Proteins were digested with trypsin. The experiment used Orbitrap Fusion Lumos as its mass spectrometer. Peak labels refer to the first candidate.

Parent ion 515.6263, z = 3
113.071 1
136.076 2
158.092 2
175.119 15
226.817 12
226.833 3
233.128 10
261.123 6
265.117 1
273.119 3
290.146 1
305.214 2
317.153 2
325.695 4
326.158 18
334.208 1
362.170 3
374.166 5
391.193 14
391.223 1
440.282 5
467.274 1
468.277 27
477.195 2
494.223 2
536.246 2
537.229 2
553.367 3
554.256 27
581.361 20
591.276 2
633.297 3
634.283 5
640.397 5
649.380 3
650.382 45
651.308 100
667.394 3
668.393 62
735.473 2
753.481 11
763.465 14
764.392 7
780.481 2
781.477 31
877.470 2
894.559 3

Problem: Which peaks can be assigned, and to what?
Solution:
immonium Y 136.076
y1-NH3 158.092
y1 175.119
int. PY-CO 233.128
int. PY 261.123
int. YT 265.117
y2-NH3 273.119
y2 290.146
whole tag 305.214
y5-H2O(2+) 317.153
y5(2+) 326.158
int. PYT 362.170
y3-NH3 374.166
y3 391.193
a1 440.282
b1 468.277
int. PYTD 477.195
y4-H2O 536.246
y4-NH3 537.229
a2 553.367
y4 554.256
b2 581.361
y5-H2O 633.297
y5-NH3 634.283
a3 640.397
b3-H2O 650.382
y5 651.308
b3 668.393
a4 753.481
b4-H2O 763.465
y6 764.392
b4 781.477
y7 877.470
b5 894.559

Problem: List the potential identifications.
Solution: (tmtpro)-YLSLLPYTDR (99%)

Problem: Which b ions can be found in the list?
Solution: b1, b2, b3, b4 and b5.

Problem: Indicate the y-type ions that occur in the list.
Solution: y1, y2, y3, y4, y5, y6 and y7.

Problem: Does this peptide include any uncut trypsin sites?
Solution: Zero missed sites.

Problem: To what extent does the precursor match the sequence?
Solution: Theoretical m/z 515.6263; mass error 0.0 ppm.